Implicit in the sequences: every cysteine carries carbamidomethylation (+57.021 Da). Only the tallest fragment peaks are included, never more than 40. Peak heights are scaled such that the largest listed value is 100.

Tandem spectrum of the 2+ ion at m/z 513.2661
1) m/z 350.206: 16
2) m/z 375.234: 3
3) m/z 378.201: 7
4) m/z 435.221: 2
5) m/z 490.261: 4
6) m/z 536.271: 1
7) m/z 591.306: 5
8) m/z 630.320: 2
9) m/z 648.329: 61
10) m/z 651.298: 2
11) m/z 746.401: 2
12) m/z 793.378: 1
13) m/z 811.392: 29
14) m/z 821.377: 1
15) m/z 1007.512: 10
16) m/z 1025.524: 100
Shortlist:
- K(+86.04)YGTDLSR: 0.90
Modified residues: hydroxyisobutyrylation on K1 | Elemental formula: C44H72N12O16 | Calculated mass: 1024.5189 Da | Precursor error: -1.2 ppm | Bonds covered: 5 of 7 | Source protein: Sodium/potassium-transporting ATPase subunit alpha-1 (Atp1a1, Q8VDN2) | Protein positions: 54-61
Fragment ions: 1025.524 prec; 648.329 y6; 811.392 y7; 350.206 a2; 378.201 b2; 591.306 y5; 490.261 y4; 375.234 y3; 630.320 y6-18; 435.221 b3; 651.298 b5; 536.271 b4; 793.378 y7-18

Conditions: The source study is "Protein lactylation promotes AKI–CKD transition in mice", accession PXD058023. The sample comes from Mus musculus. The sample: material: kidney. Protease: trypsin. Acquisition was done on timsTOF Pro. Charge deconvolution was applied to those fragments whose charge was readable.